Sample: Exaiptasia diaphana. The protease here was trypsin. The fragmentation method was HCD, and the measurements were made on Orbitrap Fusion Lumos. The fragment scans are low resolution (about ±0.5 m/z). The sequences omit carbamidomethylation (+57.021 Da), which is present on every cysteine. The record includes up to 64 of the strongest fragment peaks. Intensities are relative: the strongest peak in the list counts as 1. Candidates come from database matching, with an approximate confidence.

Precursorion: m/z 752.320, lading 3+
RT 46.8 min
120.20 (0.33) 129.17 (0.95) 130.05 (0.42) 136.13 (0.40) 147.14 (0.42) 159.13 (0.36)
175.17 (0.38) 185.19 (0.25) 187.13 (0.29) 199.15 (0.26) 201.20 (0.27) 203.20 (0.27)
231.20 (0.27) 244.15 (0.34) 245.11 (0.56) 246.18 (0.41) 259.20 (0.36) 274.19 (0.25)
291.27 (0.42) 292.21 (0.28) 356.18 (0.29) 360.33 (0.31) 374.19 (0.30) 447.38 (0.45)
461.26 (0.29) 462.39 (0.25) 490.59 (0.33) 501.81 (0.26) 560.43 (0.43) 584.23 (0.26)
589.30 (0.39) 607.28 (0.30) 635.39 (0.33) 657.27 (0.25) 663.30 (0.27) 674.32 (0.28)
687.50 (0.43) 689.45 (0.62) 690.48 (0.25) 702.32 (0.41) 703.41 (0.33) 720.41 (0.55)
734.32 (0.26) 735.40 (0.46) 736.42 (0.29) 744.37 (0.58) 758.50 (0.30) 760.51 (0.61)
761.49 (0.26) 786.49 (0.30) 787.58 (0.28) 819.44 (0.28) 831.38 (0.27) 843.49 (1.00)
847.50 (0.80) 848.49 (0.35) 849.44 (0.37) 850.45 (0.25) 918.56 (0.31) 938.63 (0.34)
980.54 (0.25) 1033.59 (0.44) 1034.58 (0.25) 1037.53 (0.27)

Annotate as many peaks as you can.
y1-18 (129.17); y8 (847.50); y6 (689.45); y7 (760.51); b6 (720.41); y4 (447.38); y10 (1033.59); y5 (560.43); y1 (147.14); b6-18 (702.32); b5-18 (589.30); b7 (849.44); y9 (918.56); y3 (360.33); b5 (607.28); b4-18 (461.26); b7-18 (831.38); y7 M+1 (761.49); y6 M+1 (690.48); y10 M+1 (1034.58); b7 M+1 (850.45)

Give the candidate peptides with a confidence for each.
* EM[+15.9949]SDQLEDEEDASAELSNVK (confident)

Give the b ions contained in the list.
b5, b6 and b7.

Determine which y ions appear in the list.
y1, y3, y4, y5, y6, y7, y8, y9 and y10.

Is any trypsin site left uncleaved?
No, none.